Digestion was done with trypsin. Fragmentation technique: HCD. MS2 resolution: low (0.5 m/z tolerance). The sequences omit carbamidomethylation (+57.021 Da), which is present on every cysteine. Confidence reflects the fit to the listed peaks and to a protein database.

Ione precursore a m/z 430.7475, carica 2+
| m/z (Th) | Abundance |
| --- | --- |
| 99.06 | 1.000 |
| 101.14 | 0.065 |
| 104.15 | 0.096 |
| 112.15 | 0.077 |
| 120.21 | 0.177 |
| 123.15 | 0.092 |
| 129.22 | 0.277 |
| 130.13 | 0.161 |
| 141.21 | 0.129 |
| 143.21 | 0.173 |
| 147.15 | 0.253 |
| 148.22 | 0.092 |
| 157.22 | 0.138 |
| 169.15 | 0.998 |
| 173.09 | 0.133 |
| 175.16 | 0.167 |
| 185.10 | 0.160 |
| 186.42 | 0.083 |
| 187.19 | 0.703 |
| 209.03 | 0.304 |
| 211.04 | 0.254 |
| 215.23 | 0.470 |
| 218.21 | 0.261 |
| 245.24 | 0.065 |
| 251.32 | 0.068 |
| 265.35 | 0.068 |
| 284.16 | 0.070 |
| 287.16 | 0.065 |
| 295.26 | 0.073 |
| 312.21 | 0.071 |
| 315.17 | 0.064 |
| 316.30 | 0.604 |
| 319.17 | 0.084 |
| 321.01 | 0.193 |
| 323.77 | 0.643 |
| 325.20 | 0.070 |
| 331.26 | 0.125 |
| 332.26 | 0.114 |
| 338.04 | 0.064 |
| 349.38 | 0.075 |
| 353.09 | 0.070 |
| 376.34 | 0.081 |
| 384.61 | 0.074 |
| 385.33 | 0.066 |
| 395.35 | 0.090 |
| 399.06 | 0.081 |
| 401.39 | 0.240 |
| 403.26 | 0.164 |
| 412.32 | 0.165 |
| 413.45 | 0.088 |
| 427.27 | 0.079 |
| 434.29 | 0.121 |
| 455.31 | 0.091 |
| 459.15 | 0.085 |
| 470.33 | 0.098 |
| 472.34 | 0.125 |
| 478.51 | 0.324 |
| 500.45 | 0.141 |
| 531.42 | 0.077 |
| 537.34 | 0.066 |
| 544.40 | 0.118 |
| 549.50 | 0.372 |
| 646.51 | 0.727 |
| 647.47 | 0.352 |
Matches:
1. VDPAFLAK [secure]
Chemical formula: C41H65N9O11
Theoretical neutral mass: 859.4804 Da
Error: +0.1 ppm
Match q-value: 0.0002
Species: Deinococcus radiodurans
Measured neutral mass: 859.480 Da
Order not fixed by the main ion series: V1-D2
Peak annotations:
120.21 F immonium
129.22 y1-H2O
147.15 y1
187.19 a2
215.23 b2
218.21 y2
295.26 b3-NH3
312.21 b3
323.77 y6²⁺
331.26 y3
478.51 y4
531.42 y5-H2O
549.50 y5
646.51 y6
647.47 y6 13C